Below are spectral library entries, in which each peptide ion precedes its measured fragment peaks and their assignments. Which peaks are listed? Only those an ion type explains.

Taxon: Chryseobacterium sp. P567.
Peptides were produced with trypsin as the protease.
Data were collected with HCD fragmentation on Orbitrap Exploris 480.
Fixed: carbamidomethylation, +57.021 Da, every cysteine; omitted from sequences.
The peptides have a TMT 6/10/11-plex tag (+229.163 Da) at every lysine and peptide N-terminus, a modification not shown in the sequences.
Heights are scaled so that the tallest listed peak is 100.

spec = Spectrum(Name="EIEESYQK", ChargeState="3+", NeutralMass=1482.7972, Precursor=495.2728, msms=[(136.076, 100, "Imm-Y"), (230.170, 13, "tag ion"), (244.157, 8, "y(2)-17^2+"), (292.129, 2, "int. YQ"), (325.688, 2, "y(3)-17^2+"), (331.218, 3, "a(1)"), (359.213, 17, "b(1)"), (376.276, 57, "y(1)"), (444.302, 5, "a(2)"), (472.296, 22, "b(2)"), (486.325, 4, "y(2)-18"), (487.307, 29, "y(2)-17"), (504.334, 52, "y(2)"), (573.345, 5, "a(3)"), (601.339, 36, "b(3)"), (667.397, 11, "y(3)"), (702.387, 9, "a(4)"), (730.381, 38, "b(4)"), (754.429, 4, "y(4)"), (789.419, 7, "a(5)"), (799.402, 24, "b(5)-18"), (817.412, 28, "b(5)")])
Est. probability: 99%

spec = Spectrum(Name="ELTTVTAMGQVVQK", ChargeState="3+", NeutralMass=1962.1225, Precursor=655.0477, msms=[(175.090, 5, "int. AM-28"), (186.087, 18, "int. GQ"), (203.085, 7, "int. AM"), (228.134, 4, "int. QV"), (230.170, 22, "tag ion"), (285.156, 7, "int. GQV"), (317.128, 11, "int. MGQ"), (359.213, 7, "b(1)"), (376.276, 54, "y(1)"), (464.271, 39, "y(11)^3+"), (472.297, 8, "b(2)"), (486.325, 6, "y(2)-18"), (487.307, 16, "y(2)-17"), (504.335, 81, "y(2)"), (573.345, 16, "b(3)"), (603.403, 100, "y(3)"), (674.392, 46, "b(4)"), (702.471, 31, "y(4)"), (745.467, 4, "a(5)"), (755.449, 9, "b(5)-18"), (773.461, 34, "b(5)"), (830.523, 6, "y(5)"), (856.497, 28, "b(6)-18"), (870.524, 6, "y(6)-17"), (874.508, 29, "b(6)"), (887.551, 16, "y(6)"), (927.535, 20, "b(7)-18"), (945.545, 43, "b(7)"), (1076.586, 9, "b(8)"), (1133.608, 9, "b(9)"), (1261.667, 6, "b(10)")])
Est. probability: 99%

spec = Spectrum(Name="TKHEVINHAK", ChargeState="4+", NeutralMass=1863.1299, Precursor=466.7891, msms=[(110.071, 100, "Imm-H"), (230.170, 22, "tag ion"), (275.850, 5, "b(3)^3+"), (292.690, 25, "y(3)^2+"), (318.864, 19, "b(4)^3+"), (341.198, 5, "y(4)-17^2+"), (344.742, 5, "b(2)^2+"), (349.712, 6, "y(4)^2+"), (351.887, 9, "b(5)^3+"), (376.276, 52, "y(1)"), (413.271, 21, "b(3)^2+"), (447.313, 82, "y(2)"), (462.534, 37, "p-17^4+"), (462.784, 24, "p-17^4+ iso1"), (473.282, 5, "b(8)^3+"), (477.792, 79, "b(4)^2+"), (527.327, 63, "b(5)^2+"), (583.869, 31, "b(6)^2+"), (640.890, 70, "b(7)^2+"), (698.415, 11, "y(4)")])
Est. probability: 99%

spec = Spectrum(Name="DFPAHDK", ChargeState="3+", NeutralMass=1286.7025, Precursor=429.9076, msms=[(110.071, 100, "Imm-H"), (120.081, 8, "Imm-F"), (230.170, 41, "tag ion"), (253.094, 4, "int. HD"), (314.685, 25, "y(3)^2+"), (345.197, 21, "b(1)"), (376.276, 61, "y(1)"), (464.271, 11, "a(2)"), (473.292, 4, "y(2)-18"), (491.302, 48, "y(2)"), (492.266, 51, "b(2)"), (589.318, 17, "b(3)"), (628.361, 13, "y(3)"), (632.360, 17, "a(4)"), (660.355, 35, "b(4)"), (699.398, 7, "y(4)")])
Est. probability: 99%